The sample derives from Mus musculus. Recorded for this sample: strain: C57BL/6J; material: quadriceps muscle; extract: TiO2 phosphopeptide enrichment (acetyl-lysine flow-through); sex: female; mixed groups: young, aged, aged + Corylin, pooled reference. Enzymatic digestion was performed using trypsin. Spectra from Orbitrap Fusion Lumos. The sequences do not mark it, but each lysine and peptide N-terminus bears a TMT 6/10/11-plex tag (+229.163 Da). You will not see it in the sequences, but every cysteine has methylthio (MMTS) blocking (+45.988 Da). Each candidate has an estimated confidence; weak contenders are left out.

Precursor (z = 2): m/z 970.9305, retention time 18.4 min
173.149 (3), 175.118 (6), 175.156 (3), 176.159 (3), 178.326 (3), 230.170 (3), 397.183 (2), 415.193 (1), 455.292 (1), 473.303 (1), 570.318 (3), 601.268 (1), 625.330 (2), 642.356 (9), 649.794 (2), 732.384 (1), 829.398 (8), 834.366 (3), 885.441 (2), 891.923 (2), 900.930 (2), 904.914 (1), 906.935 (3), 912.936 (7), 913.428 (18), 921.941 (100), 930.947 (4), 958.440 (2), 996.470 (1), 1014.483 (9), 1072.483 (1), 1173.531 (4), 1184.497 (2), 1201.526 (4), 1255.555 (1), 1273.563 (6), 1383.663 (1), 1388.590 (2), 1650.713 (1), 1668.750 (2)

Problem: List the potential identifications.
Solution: S(ph)RDSGDENEPIQER
How sure: confident
Alternatives: none in contention

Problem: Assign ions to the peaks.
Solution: 175.118 = y1 | 230.170 = whole tag | 415.193 = y3-NH3 | 455.292 = b2-H3PO4 | 570.318 = b3-H3PO4 | 601.268 = b9-H3PO4++ | 625.330 = y5-NH3 | 642.356 = y5 | 649.794 = b10-H3PO4++ | 829.398 = b6-H3PO4 | 885.441 = y7 | 921.941 = precursor-H3PO4++ | 958.440 = b7-H3PO4 | 996.470 = y8-H2O | 1014.483 = y8 | 1072.483 = b8-H3PO4 | 1201.526 = b9-H3PO4 | 1255.555 = y11-H2O | 1273.563 = y11 | 1388.590 = y12 | 1668.750 = b13-H3PO4

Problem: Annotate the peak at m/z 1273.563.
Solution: Assignment for m/z 1273.563: y11, i.e. the last 11 residues (SGDENEPIQER), charge 1+.

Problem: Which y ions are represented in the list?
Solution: y1, y5, y7, y8, y11 and y12.

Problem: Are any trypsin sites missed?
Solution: Cleavage was missed after R2, for a total of 1.

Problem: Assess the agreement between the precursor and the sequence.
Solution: -0.6 ppm, based on a calculated m/z of 970.9311.